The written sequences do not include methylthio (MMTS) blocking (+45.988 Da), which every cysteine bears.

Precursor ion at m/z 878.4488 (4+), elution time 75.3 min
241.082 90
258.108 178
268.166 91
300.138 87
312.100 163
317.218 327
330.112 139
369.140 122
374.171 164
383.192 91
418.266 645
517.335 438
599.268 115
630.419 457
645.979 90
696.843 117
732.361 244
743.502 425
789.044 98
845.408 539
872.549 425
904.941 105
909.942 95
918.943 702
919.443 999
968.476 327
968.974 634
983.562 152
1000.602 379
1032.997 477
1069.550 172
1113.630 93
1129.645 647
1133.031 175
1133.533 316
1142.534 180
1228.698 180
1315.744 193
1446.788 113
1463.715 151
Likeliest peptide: GPIDTDKSAAIHADAPEFVEMSVEQEILVTGIK [0.99]
Molecular formula: C154H248N38O53S | Precursor mass error: +1.7 ppm | Intensity explained: 87% | Bonds covered: 19 of 32 | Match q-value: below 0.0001 | Protein match: H(+)-transporting two-sector ATPase (LOC103506594, A0A1S3CWJ4) | Taxon: Diaphorina citri | Residues whose order the peaks leave open: G1-I3, T5-D6, K7-I11, H12-D14, P16-E17, S22-V23, G31-K33
Ion assignments:
| m/z | ion |
|---|---|
| 919.443 | b_18++ 13C |
| 918.943 | b_18++ |
| 1129.645 | y_10 |
| 418.266 | y_4 |
| 968.974 | b_19++ 13C |
| 845.408 | b_17++ |
| 1032.997 | b_20++ |
| 630.419 | y_6 |
| 517.335 | y_5 |
| 743.502 | y_7 |
| 872.549 | y_8 |
| 1000.602 | y_9 |
| 317.218 | y_3 |
| 968.476 | b_19++ |
| 1133.533 | b_22-H2O++ 13C |
| 732.361 | b_15++ |
| 1315.744 | y_12 |
| 258.108 | int(EQ) |
| 1133.031 | b_22-H2O++ |
| 1069.550 | b_11 |
| 374.171 | int(PEF) |
| 1463.715 | b_15 |
| 696.843 | b_14++ |
| 599.268 | b_6 |
| 1446.788 | y_13 |
| 909.942 | b_18-H2O++ |
| 383.192 | b_4 |
| 268.166 | b_3 |

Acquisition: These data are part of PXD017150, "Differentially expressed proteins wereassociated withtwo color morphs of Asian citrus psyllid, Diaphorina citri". Organism(s): Diaphorina citri. The proteins underwent trypsin digestion. Acquired on Q Exactive.